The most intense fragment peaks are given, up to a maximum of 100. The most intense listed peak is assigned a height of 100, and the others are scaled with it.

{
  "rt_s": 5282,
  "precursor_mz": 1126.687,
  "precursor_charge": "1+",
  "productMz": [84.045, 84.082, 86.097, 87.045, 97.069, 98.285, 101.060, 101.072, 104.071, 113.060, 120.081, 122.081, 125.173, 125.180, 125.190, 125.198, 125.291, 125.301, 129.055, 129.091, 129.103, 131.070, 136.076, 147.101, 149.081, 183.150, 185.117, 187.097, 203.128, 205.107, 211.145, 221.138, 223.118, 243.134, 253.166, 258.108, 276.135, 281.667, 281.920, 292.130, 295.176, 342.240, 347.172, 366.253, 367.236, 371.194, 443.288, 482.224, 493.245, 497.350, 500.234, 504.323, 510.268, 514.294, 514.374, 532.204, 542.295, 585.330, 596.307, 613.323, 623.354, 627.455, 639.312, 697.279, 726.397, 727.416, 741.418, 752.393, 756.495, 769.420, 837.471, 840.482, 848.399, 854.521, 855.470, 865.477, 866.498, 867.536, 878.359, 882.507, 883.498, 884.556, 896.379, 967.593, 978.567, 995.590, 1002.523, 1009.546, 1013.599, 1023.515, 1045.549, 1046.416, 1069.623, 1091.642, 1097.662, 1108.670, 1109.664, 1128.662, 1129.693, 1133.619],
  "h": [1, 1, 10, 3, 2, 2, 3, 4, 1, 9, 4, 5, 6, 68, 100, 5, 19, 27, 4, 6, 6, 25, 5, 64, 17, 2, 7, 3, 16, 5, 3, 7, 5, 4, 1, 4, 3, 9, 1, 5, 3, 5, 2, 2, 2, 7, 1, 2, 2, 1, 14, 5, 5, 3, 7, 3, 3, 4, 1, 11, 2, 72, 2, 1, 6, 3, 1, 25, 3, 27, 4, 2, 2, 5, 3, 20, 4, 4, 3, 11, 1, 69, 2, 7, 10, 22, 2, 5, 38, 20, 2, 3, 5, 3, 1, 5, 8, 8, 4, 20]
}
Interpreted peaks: 514.374: y4, 627.455: y5, 756.495: y6, 884.556: y7, 1013.599: y8, 243.134: b2, 371.194: b3, 500.234: b4, 613.323: b5, 769.420: b6, 882.507: b7, 995.590: b8, 497.350: y4-NH3, 867.536: y7-NH3, 482.224: b4-H2O, 752.393: b6-NH3, 865.477: b7-NH3, 978.567: b8-NH3, 967.593: a8, 1108.670: p-H2O, 1109.664: p-NH3, 84.045: immonium E-H2O, 86.097: immonium L/I, 101.072: immonium Q
Candidate: IEQEIRILL
Estimated probability: 0.99
Mods: none; Monoisotopic mass: 1125.6758 Da; Matched intensity: 39%; Bond coverage: 8 of 8; Neutral mass: 1125.680 Da; Residues whose order the peaks leave open: none

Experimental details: Sample organism: Homo sapiens. Sample conditions: strain: HMy2.C1R transfected with HLA-B*40:02; material: B lymphoblastoid cells; extract: HLA class I-bound peptides (W6/32 immunoaffinity, acid elution). Enzyme: none (no digestion step). Precursors were fragmented using HCD; instrument: Q Exactive.